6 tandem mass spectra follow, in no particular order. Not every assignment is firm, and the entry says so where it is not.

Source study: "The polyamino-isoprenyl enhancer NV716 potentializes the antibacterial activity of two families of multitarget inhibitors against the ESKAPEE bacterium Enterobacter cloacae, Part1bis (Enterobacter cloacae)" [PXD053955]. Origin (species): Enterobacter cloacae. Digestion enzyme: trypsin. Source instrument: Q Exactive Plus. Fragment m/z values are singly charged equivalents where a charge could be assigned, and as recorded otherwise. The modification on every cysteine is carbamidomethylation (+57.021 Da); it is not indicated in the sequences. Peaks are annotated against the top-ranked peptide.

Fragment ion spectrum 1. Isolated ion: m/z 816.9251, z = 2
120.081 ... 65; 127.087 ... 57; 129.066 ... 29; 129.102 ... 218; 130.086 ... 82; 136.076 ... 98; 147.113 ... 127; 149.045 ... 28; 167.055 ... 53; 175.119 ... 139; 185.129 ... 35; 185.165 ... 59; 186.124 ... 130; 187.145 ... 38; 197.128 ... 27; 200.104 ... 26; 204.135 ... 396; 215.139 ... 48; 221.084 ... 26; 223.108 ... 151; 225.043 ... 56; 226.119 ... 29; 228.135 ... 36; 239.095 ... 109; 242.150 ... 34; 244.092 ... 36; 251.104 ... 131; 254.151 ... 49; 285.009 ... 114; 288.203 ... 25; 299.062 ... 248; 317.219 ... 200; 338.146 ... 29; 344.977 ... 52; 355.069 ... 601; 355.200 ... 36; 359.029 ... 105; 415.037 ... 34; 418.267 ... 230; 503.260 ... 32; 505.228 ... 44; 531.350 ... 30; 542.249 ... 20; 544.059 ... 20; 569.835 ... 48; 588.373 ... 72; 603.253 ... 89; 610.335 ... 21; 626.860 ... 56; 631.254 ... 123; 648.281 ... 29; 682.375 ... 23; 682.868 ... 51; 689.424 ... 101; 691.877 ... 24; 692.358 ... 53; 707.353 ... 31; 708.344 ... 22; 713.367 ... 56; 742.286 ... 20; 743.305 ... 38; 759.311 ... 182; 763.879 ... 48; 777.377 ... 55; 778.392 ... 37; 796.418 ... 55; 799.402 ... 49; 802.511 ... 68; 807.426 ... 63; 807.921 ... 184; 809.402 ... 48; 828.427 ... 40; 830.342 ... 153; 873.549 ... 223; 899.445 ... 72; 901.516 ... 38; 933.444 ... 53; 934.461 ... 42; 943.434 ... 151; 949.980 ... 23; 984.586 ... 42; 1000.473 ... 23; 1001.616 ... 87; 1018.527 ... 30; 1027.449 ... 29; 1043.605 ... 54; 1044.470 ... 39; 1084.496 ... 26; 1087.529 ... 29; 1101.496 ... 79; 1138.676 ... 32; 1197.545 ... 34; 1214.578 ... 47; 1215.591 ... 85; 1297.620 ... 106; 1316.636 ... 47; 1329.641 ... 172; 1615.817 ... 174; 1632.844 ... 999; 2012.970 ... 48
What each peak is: 129.102: y(1)-H2O; 130.086: y(1)-NH3; 136.076: immonium Y; 147.113: y(1); 186.124: y(2)-H2O; 204.135: y(2); 223.108: a(2); 251.104: b(2); 317.219: y(3); 418.267: y(4); 531.350: y(5); 542.249: b(10)-H2O++; 569.835: y(11)++; 588.373: y(6); 603.253: a(5); 626.860: y(12)++; 631.254: b(5); 682.375: y(13)-H2O++; 682.868: y(13)-NH3++; 689.424: y(7); 742.286: b(6)-NH3; 759.311: b(6); 802.511: y(8); 807.426: precursor-H2O++; 807.921: precursor-NH3++; 830.342: b(7); 873.549: y(9); 943.434: b(8); 984.586: y(10)-NH3; 1001.616: y(10); 1027.449: b(9)-NH3; 1044.470: b(9); 1101.496: b(10); 1138.676: y(11); 1197.545: b(11)-NH3; 1214.578: b(11); 1215.591: b(11) isotope; 1297.620: b(12)-H2O
Possible sequences: {"SYENHQALTGLTLGK isolated at M+1": "near certain, 99%"}
PTMs: none
Chemical formula: C71H114N20O24
Calculated mass: 1630.8315 Da
Source protein: NADPH-dependent 7-cyano-7-deazaguanine reductase (queF, A0A330GEI6)
Organism: Enterobacter cloacae
Order not fixed by the main ion series: S1-Y2

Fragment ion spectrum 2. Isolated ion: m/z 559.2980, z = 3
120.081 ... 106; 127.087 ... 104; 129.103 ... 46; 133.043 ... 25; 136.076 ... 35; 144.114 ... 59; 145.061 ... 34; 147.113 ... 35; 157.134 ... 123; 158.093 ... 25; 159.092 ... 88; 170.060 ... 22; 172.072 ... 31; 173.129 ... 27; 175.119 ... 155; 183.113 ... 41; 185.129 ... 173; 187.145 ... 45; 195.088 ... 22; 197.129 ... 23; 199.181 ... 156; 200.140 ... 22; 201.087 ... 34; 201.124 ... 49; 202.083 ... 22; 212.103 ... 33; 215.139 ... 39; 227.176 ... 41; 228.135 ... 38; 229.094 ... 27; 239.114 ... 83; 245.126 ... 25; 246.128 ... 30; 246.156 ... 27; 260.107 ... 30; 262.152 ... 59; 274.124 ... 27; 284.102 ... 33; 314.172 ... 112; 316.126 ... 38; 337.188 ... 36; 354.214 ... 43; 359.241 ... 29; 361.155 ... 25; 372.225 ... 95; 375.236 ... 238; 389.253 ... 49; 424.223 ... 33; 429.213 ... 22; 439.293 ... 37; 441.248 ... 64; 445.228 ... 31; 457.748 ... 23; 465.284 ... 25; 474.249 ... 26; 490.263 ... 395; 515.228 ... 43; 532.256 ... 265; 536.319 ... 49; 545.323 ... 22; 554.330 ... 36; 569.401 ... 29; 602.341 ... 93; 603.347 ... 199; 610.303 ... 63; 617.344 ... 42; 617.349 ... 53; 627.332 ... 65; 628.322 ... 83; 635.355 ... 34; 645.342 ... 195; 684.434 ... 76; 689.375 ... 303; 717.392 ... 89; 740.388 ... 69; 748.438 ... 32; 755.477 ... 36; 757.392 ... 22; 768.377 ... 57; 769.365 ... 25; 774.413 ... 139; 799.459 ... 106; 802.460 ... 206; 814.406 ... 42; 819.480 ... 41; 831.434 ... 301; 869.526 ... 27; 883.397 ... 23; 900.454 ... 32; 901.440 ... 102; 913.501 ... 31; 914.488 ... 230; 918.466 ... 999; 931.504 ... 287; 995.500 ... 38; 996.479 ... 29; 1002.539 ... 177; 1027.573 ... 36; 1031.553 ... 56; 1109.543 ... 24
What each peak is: 133.043: immonium C(cam); 144.114: a(1); 145.061: int(SG); 158.093: y(1)-NH3; 172.072: int(GN); 173.129: int(TV-CO); 175.119: y(1); 183.113: int(TV-H2O); 199.181: int(II-CO); 200.140: int(NI-CO); 201.124: int(TV); 202.083: int(SGG); 227.176: int(II); 228.135: int(NI); 229.094: int(GGN); 245.126: y(2)-NH3; 246.128: int(CI-CO); 260.107: int(VC); 262.152: y(2); 274.124: int(CI); 314.172: b(5)-H2O++; 316.126: int(SGGN); 354.214: b(3)-H2O; 361.155: int(TVC); 372.225: b(3); 375.236: y(3); 490.263: y(4); 515.228: b(4)-NH3; 532.256: b(4); 603.347: y(5); 617.344: a(5); 627.332: b(5)-H2O; 645.342: b(5); 717.392: y(6); 757.392: y(7)-NH3; 774.413: y(7); 814.406: y(8)-NH3; 831.434: y(8); 900.454: y(9)-H2O; 901.440: y(9)-NH3; 918.466: y(9); 1031.553: y(10)
Possible sequences: {"K(+43.01)TVCIISGGNIDLSR": "likely, 65%", "(+43.01)-KTVCIISGGNIDLSR": "long shot, 25%"}
The site of the modification is ambiguous.

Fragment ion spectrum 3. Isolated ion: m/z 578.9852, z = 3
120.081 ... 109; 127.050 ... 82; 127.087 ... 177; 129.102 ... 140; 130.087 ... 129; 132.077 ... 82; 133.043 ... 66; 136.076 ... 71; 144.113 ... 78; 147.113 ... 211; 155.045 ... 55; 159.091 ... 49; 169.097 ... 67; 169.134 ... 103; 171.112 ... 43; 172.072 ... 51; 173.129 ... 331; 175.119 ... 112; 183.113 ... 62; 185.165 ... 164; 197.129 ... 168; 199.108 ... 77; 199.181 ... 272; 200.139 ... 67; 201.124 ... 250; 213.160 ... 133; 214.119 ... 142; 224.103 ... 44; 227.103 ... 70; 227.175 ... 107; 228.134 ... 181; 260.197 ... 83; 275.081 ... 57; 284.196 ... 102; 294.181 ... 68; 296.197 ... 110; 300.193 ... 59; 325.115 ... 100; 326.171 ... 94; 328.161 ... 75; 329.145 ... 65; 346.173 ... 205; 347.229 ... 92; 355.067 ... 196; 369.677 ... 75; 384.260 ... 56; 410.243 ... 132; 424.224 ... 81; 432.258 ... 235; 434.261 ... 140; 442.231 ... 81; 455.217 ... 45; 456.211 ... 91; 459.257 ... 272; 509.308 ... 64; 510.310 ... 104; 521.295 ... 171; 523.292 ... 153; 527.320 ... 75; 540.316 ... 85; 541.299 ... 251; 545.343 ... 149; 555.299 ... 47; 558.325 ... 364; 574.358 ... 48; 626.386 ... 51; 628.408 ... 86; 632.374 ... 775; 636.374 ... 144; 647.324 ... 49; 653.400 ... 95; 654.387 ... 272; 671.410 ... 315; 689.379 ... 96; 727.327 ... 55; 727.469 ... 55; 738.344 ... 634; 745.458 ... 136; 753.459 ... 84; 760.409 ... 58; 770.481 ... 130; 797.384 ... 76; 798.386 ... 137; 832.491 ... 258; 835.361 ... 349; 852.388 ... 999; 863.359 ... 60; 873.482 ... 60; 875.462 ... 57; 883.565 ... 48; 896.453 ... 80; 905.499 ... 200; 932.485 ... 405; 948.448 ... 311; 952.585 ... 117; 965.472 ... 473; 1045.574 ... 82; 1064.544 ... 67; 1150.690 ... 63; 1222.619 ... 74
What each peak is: 129.102: y(1)-H2O; 130.087: y(1)-NH3; 133.043: immonium C(cam); 147.113: y(1); 173.129: int(SL-CO); 183.113: int(SL-H2O); 185.165: int(LV-CO); 200.139: int(LN-CO); 201.124: int(SL); 213.160: int(LV); 228.134: int(LN); 260.197: y(2); 275.081: int(NC); 328.161: b(3)-H2O; 329.145: b(3)-NH3; 346.173: b(3); 347.229: y(3); 369.677: y(7)++; 384.260: int(K(+43.01)LV); 434.261: y(4); 442.231: b(4)-NH3; 459.257: b(4); 521.295: y(5); 540.316: b(5)-H2O; 541.299: b(5)-NH3; 558.325: b(5); 653.400: b(6)-H2O; 654.387: b(6)-NH3; 671.410: b(6); 738.344: y(7); 770.481: b(7); 835.361: y(8)-NH3; 852.388: y(8); 883.565: b(8); 948.448: y(9)-NH3; 965.472: y(9); 1064.544: y(10)
Possible sequences: {"SSK(+43.01)LVLVLNCGSSSLK": "likely, 80%", "(+43.01)-SSKLVLVLNCGSSSLK": "long shot, 5%"}
The site of the modification is ambiguous.
Source protein: Acetate kinase (ackA, A0ABD0BSG2)
Organism: Enterobacter cloacae

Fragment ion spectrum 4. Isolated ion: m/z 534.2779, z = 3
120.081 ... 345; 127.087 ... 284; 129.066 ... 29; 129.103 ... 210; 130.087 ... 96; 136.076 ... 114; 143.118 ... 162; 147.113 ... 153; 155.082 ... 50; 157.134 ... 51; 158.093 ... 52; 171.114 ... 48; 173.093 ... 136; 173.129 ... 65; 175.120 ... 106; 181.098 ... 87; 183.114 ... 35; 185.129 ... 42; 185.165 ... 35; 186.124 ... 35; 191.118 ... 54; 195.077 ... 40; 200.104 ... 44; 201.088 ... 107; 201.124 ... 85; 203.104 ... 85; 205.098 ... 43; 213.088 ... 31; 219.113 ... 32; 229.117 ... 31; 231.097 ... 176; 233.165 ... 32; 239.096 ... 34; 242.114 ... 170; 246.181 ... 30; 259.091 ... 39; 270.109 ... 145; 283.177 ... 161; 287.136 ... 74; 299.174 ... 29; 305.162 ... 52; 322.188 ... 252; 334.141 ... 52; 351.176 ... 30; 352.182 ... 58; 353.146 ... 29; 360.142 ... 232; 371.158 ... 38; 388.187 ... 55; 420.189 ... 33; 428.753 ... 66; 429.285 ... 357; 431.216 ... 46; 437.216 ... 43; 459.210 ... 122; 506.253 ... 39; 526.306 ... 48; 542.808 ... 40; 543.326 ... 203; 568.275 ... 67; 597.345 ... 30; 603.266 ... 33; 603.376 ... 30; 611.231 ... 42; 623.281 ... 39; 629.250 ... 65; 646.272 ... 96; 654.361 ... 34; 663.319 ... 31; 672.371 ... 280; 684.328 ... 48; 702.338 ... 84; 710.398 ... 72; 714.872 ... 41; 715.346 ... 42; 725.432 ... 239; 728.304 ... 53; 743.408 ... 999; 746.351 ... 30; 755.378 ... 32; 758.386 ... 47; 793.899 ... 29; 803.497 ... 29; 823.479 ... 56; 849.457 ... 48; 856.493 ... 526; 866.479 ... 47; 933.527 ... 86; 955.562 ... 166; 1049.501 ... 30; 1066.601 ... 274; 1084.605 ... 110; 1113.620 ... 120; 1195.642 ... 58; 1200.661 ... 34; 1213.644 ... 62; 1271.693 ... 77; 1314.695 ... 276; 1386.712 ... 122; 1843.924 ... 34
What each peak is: 127.087: int(PG-CO); 129.103: y(1)-H2O; 130.087: y(1)-NH3; 147.113: y(1); 155.082: int(PG); 157.134: int(IA-CO); 173.093: int(AE-CO); 185.129: int(IA); 186.124: int(GK); 201.088: int(AE); 201.124: int(EV-CO); 203.104: int(TE-CO); 213.088: int(TE-H2O); 229.117: int(EV); 231.097: int(TE); 270.109: b(2)-NH3; 283.177: int(PGK); 287.136: b(2); 360.142: int(TEE); 371.158: b(3)-NH3; 388.187: b(3); 428.753: y(8)++; 429.285: y(4); 459.210: int(TEEV); 526.306: y(5)-NH3; 542.808: y(10)++; 543.326: y(5); 629.250: b(5)-NH3; 646.272: b(5); 654.361: y(6)-H2O; 672.371: y(6); 743.408: y(7); 856.493: y(8); 955.562: y(9); 1066.601: y(10)-H2O; 1084.605: y(10); 1195.642: y(11)-H2O; 1213.644: y(11); 1314.695: y(12)
Possible sequences: {"DK(+43.01)TEEVIAENPGKK": "likely, 70%", "(+43.01)-DKTEEVIAENPGKK": "long shot, 20%"}
The site of the modification is ambiguous.

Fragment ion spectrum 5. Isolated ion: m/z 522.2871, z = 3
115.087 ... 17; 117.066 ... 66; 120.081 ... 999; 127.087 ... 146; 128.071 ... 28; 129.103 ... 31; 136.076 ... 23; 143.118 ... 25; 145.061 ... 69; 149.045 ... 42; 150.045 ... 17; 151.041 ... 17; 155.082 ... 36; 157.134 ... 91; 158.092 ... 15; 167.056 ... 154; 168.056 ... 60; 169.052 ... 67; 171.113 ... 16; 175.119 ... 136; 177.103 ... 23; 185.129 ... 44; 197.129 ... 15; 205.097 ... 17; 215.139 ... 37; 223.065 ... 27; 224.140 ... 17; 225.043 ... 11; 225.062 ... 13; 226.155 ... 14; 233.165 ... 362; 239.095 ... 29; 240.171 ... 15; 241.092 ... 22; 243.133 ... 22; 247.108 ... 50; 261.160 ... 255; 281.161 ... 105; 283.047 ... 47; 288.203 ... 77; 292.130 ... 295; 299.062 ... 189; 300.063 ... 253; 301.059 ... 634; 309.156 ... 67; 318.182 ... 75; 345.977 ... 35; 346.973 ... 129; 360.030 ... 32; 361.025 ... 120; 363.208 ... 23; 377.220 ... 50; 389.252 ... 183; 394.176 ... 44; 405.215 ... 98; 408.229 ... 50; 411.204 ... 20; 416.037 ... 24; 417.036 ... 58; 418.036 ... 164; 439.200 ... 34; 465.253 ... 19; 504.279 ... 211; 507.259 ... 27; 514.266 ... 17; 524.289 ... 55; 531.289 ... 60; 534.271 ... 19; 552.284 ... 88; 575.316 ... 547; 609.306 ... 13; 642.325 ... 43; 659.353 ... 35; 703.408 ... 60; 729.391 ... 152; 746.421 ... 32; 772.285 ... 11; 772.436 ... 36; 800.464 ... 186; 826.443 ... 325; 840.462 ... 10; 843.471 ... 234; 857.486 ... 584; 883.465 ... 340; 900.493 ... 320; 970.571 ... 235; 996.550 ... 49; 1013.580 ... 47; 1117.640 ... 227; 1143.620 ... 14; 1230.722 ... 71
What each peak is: 117.066: a(2); 120.081: immonium F; 127.087: int(GP-CO); 143.118: int(IG-CO); 145.061: b(2); 155.082: int(GP); 158.092: y(1)-NH3; 171.113: int(IG); 175.119: y(1); 177.103: int(GF-CO); 197.129: int(TI-H2O); 205.097: int(GF); 215.139: int(TI); 233.165: int(FI-CO); 261.160: int(FI); 288.203: y(2); 292.130: b(3); 318.182: int(GFI); 377.220: a(4); 389.252: y(3); 405.215: b(4); 408.229: int(FIF); 465.253: int(GFIF); 504.279: y(4); 524.289: a(5); 531.289: b(10)++; 534.271: b(5)-H2O; 552.284: b(5); 575.316: y(5); 729.391: y(6)-NH3; 746.421: y(6); 826.443: y(7)-NH3; 843.471: y(7); 883.465: y(8)-NH3; 900.493: y(8); 996.550: y(9)-NH3; 1013.580: y(9); 1143.620: y(10)-NH3
Possible sequences: {"SGFIFIGPK(+43.01)ADTIR": "very likely, 90%"}
PTMs: carbamylation on K9
Chemical formula: C72H113N19O20
Calculated mass: 1563.8409 Da
Order not fixed by the main ion series: S1-G2

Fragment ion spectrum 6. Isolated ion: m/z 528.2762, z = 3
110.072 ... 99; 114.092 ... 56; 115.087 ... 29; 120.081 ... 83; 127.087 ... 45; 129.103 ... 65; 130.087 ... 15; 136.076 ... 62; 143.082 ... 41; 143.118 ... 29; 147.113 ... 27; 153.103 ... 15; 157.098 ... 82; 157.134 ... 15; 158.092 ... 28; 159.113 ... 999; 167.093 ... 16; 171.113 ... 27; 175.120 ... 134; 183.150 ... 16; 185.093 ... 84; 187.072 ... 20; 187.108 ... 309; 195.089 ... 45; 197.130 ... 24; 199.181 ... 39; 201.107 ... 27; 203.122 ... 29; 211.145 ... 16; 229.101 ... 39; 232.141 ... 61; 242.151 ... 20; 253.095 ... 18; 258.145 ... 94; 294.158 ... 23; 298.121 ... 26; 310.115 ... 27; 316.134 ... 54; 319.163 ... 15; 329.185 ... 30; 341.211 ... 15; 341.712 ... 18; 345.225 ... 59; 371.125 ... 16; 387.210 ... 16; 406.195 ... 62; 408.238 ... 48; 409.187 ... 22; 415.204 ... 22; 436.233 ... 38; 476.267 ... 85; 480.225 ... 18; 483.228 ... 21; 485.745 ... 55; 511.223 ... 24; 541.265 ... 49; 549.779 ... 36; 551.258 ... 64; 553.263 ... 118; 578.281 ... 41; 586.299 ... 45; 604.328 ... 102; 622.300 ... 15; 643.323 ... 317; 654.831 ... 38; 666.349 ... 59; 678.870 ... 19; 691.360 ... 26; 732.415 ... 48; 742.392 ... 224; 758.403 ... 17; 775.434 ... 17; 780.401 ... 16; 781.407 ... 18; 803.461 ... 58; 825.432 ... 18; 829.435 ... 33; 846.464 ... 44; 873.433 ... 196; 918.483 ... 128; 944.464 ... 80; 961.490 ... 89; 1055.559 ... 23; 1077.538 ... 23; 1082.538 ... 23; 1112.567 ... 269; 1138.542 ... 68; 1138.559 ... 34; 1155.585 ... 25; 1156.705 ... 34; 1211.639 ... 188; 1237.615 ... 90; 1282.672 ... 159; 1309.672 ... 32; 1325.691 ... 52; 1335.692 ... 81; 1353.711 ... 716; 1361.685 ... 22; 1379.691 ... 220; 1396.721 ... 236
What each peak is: 110.072: immonium H; 115.087: int(AA-CO); 129.103: int(VG-CO); 143.082: int(AA); 143.118: int(VA-CO); 157.098: int(VG); 158.092: y(1)-NH3; 159.113: a(2); 167.093: int(GH-CO); 171.113: int(VA); 175.120: y(1); 187.072: int(DA); 187.108: b(2); 195.089: int(GH); 232.141: y(2); 242.151: int(VAA); 253.095: int(HD); 258.145: b(3); 294.158: int(VGH); 310.115: int(GHD); 329.185: b(4); 345.225: y(3); 409.187: int(VGHD); 476.267: y(4); 541.265: y(9)-NH3++; 549.779: y(9)++; 604.328: y(5); 654.831: y(12)-NH3++; 758.403: y(6)-NH3; 775.434: y(6); 829.435: y(7)-NH3; 846.464: y(7); 944.464: y(8)-NH3; 961.490: y(8); 1138.542: y(10)-NH3; 1155.585: y(10); 1237.615: y(11)-NH3; 1325.691: y(12); 1379.691: y(13)-NH3; 1396.721: y(13)
Possible sequences: {"SVAAVGHDAK(+43.01)QMLGR": "very likely, 90%"}
PTMs: carbamylation on K10
Chemical formula: C65H111N23O21S
Calculated mass: 1581.8046 Da
Order not fixed by the main ion series: S1-V2